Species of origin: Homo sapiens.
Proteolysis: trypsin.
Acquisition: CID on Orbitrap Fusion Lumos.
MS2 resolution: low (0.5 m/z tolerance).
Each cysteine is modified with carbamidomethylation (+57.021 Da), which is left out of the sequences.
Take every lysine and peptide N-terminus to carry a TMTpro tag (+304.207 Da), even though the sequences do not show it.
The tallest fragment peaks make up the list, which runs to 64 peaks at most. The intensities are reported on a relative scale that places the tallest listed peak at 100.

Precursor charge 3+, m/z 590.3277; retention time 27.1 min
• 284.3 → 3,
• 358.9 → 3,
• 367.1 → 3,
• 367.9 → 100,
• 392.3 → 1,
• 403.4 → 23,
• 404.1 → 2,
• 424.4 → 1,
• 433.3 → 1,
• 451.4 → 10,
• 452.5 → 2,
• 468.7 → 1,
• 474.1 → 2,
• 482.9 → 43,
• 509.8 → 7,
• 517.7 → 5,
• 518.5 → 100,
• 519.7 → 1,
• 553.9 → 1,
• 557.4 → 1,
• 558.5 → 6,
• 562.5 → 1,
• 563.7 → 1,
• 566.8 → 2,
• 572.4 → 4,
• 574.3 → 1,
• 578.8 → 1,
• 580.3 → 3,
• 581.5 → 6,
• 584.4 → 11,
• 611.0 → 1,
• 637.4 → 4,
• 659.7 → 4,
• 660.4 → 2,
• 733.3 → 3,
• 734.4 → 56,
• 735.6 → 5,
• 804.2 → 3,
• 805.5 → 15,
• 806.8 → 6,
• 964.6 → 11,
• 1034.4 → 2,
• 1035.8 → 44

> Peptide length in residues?
12 residues.

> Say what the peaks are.
451.4 y1 +K; 580.3 y2 +E; 637.4 y3 +G; 734.4 y4 +P; 367.9 y4²⁺; 805.5 y5 +A; 403.4 y5²⁺; 392.3 b1 +S; 964.6 b7; 482.9 b7²⁺; 518.5 b8²⁺ +A; 566.8 b9²⁺ +P; 659.7 b11²⁺ +GE; 733.3 b5-H2O; 584.4 precursor-H2O³⁺; 452.5 y1 isotope; 735.6 y4 isotope

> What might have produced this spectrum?
#1 SQGSSNVAPGEK (99%)

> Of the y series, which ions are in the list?
y1, y2, y3, y4 and y5.